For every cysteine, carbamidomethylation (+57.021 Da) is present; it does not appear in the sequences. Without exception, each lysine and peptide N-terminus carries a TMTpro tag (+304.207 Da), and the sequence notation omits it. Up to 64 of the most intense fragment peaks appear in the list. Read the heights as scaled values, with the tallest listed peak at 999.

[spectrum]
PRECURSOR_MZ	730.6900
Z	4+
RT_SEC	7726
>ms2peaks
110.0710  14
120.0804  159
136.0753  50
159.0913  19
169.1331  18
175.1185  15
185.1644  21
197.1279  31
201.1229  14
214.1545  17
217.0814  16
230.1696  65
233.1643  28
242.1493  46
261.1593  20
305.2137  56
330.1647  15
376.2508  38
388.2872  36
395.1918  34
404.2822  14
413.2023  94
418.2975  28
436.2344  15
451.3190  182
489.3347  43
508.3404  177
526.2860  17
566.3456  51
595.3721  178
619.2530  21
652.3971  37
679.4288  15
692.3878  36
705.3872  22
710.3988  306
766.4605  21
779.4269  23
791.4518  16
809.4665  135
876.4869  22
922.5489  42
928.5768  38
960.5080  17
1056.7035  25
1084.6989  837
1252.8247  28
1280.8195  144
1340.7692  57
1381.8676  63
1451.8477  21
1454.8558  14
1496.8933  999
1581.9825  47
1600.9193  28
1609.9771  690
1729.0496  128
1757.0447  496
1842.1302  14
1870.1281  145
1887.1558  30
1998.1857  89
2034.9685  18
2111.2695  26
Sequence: ALYKPVTDLFLQLVDSGK
Conf.: 99%
Alternative assignments: -
Calculated mass: 2918.7303 Da | Mass error: +0.2 ppm | Precursor neutral mass: 2918.731 Da | Order taken from the database: P5-V6
Labelled peaks:
y1 +K: 451.3190
y2 +G: 508.3404
y3 +S: 595.3721
y4 +D: 710.3988
y5 +V: 809.4665
y6 +L: 922.5489
b1 +A: 376.2508
b2 +L: 489.3347
b3 +Y: 652.3971
b4 +K: 1084.6989
b6 +PV: 1280.8195
b7 +T: 1381.8676
b8 +D: 1496.8933
b9 +L: 1609.9771
b10 +F: 1757.0447
b11 +L: 1870.1281
b12 +Q: 1998.1857
b13 +L: 2111.2695
y4-H2O: 692.3878
y5-H2O: 791.4518
a4: 1056.7035
a6: 1252.8247
a9: 1581.9825
a10: 1729.0496
a11: 1842.1302
int PV-CO: 169.1331
int PV: 197.1279
int VT: 201.1229
int LQ-CO: 214.1545
int TD: 217.0814
int LF-CO: 233.1643
int LQ: 242.1493
int LF: 261.1593
int TDL: 330.1647
int PVTD: 413.2023
int PVTDL: 526.2860
imm. F: 120.0804
imm. Y: 136.0753
cleaved tag: 305.2137

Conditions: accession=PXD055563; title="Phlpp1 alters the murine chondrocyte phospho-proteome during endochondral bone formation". Organism of origin: Mus musculus. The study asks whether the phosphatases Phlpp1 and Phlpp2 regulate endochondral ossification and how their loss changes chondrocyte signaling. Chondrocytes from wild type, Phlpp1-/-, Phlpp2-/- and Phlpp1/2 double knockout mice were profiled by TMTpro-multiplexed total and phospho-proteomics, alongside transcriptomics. Recorded for this sample: material: chondrocytes; extract: total protein (unenriched); fraction: 02. For digestion, trypsin was used. The instrument was Orbitrap Fusion Lumos.